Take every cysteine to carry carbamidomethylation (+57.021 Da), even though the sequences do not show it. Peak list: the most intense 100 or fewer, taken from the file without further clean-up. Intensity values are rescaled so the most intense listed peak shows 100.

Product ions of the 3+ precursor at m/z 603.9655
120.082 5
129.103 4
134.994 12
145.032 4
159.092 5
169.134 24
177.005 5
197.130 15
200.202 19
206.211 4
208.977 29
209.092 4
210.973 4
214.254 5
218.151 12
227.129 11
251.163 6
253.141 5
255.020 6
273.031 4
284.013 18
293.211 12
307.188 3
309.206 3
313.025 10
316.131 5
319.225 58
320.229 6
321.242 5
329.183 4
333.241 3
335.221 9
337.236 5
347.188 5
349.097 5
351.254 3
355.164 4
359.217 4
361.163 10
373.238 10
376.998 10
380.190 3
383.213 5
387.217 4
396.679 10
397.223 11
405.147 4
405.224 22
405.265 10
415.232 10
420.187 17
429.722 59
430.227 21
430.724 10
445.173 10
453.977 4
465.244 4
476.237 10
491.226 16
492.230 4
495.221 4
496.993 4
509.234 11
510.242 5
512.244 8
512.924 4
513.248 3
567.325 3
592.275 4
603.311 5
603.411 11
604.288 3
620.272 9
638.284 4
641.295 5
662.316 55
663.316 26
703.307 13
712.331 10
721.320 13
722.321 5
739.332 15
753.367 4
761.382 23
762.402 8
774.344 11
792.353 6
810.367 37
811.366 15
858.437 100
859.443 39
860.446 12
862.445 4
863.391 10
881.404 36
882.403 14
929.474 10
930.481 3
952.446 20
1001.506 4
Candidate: EPGPGAETAAAPVWEEAK
Est. probability: 0.90
Theoretical neutral mass: 1808.8581 Da
Precursor mass error: +9.1 ppm
Explained intensity: 60%
Bonds covered: 11 of 17
Source protein: Cytosolic 5'-nucleotidase 1A (NT5C1A, Q9BXI3)
Protein positions: 14-31
Taxon: Homo sapiens
Measured neutral mass: 1808.875 Da
Peak labels: 858.44 [y7] | 429.72 [y7++] | 662.32 [y5] | 859.44 [y7 isotope] | 810.37 [b9] | 881.40 [b10] | 663.32 [y5 isotope] | 169.13 [int. PV-CO] | 761.38 [y6] | 430.23 [y7++ isotope] | 952.45 [b11] | 420.19 [b5-H2O] | 491.23 [b6-H2O] | 197.13 [int. PV] | 739.33 [b8] | 811.37 [b9 isotope] | 882.40 [b10 isotope] | 721.32 [b8-H2O] | 218.15 [y2] | 860.45 [y7 2nd isotope] | 509.23 [b6] | 445.17 [int. WEE] | 929.47 [y8] | 863.39 [b10-H2O] | 476.24 [y4] | 712.33 [int. PVWEEA] | 620.27 [b7-H2O] | 792.35 [b9-H2O] | 347.19 [y3] | 159.09 [Imm-W] | 722.32 [b8-H2O isotope] | 641.30 [int. PVWEE] | 316.13 [int. WE] | 510.24 [b6 isotope] | 329.18 [y3-H2O] | 492.23 [b6-H2O isotope] | 465.24 [y8++] | 209.09 [b2-H2O] | 129.10 [y1-H2O] | 638.28 [b7] | 355.16 [int. PGAE] | 930.48 [y8 isotope]

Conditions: The origin of the sample is Homo sapiens. The proteins underwent trypsin digestion. The experiment used HCD for fragmentation.